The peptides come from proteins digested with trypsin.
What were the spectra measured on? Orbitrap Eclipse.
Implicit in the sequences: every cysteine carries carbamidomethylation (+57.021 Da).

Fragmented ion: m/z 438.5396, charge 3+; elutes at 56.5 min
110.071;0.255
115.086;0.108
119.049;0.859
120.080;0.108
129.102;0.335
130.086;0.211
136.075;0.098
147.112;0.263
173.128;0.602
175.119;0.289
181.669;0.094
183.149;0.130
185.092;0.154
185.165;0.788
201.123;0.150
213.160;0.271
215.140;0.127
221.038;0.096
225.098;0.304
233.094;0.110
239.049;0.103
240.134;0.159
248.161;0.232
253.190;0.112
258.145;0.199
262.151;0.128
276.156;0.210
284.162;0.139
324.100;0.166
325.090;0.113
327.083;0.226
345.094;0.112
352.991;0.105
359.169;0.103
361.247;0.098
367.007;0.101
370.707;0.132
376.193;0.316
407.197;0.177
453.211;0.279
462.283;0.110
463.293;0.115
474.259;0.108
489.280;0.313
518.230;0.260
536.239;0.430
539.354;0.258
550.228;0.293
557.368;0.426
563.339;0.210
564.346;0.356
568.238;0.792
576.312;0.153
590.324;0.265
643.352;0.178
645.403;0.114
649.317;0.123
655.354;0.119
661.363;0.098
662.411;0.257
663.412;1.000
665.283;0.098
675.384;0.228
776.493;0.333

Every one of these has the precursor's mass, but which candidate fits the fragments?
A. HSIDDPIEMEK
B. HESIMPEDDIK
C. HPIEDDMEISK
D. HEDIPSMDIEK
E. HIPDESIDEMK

Pick A, HSIDDPIEMEK. Tally of matched b and y ions: 9 for A, 1 for B, 1 for C, 2 for D and 2 for E.

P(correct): 0.99
Interpreted peaks: b5 568.238 | y4 536.239 | y1-H2O 129.102 | b2 225.098 | b5-H2O 550.228 | b4 453.211 | y1 147.112 | y4-H2O 518.230 | immonium H 110.071 | y1-NH3 130.086 | y2 276.156 | y2-H2O 258.145 | y3 407.197 | y5 649.317 | b6 665.283